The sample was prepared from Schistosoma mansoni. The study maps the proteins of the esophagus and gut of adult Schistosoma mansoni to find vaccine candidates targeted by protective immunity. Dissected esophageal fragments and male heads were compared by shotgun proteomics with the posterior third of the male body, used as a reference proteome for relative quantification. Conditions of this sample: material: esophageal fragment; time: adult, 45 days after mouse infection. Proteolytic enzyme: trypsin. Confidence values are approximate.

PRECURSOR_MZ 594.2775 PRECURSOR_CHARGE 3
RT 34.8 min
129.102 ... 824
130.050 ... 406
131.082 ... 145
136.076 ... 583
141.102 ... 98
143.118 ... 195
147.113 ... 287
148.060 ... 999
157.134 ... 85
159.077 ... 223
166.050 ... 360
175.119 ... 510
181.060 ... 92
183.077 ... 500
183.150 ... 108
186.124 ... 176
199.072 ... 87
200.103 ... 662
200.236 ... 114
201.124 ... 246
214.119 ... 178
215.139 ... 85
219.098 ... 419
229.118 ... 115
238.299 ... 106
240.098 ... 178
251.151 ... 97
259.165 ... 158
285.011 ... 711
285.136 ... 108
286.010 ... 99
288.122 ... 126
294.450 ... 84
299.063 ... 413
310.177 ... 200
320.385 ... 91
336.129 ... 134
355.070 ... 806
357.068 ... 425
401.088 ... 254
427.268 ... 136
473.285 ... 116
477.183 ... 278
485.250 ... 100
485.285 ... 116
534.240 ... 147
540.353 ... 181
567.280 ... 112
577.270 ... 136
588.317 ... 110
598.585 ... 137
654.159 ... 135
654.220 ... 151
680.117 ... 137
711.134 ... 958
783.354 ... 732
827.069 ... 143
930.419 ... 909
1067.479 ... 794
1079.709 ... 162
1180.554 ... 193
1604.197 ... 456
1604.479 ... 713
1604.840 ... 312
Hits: {"AQENSALHFSEEQYK": "high, 99%"}
Calculated mass: 1779.8064 Da
Precursor error: +2.4 ppm
Matched intensity: 32%
Bonds covered: 8 of 14
Taxon: Schistosoma mansoni
Measured neutral mass: 1779.811 Da
Residues the ladder does not order: A1-Q2, E3-A6, S10-E11, E12-Q13
Ions assigned: y1-H2O (129.102) | Y immonium (136.076) | y1 (147.113) | b2-NH3 (183.077) | b2 (200.103) | y2 (310.177) | int. LHFS (485.250) | y8^2 (534.240) | y4 (567.280) | y6 (783.354) | y7 (930.419) | y8 (1067.479) | y9 (1180.554)